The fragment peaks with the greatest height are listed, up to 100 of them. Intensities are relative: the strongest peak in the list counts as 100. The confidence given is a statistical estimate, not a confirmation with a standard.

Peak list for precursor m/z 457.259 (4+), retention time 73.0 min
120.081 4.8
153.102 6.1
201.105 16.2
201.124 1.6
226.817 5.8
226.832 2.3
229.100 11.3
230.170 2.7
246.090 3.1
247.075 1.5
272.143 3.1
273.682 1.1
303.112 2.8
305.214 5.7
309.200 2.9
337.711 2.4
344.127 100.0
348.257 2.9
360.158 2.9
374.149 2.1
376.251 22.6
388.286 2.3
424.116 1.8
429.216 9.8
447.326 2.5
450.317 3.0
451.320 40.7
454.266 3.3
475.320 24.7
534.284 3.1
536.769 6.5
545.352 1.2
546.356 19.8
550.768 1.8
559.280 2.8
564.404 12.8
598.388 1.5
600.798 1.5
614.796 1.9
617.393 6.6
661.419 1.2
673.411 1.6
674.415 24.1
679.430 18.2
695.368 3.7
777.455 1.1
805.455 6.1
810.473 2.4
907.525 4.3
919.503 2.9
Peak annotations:
  201.105 internal PM-CO
  229.100 internal PM
  246.090 internal MN
  247.075 internal MD
  303.112 internal GMN
  305.214 cleaved tag
  344.127 internal PMD
  348.257 a1
  360.158 internal MDL
  374.149 internal AGMN
  376.251 b1
  447.326 a2
  451.320 y1
  454.266 y5²⁺
  475.320 b2
  546.356 b3
  564.404 y2
  617.393 b4
  661.419 y3-H2O
  674.415 b5
  679.430 y3
  777.455 a6
  805.455 b6
  810.473 y4
  907.525 y5
  919.503 b7
Candidates:
* [+304.2071]-AVAAGMNPMDLK[+304.2071] - 0.99
Modified residues: a TMTpro tag on the N-terminus and a TMTpro tag on K12; Formula: C67[13C]14H138N16[15N]4O22S2; Monoisotopic mass: 1825.0087 Da; Matched intensity: 82%; Backbone bonds with an ion: 11 of 11; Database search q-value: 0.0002; Measured neutral mass: 1825.007 Da; Residues whose order the peaks leave open: none

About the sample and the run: The peptides result from digestion with trypsin. Instrument: Orbitrap Fusion Lumos.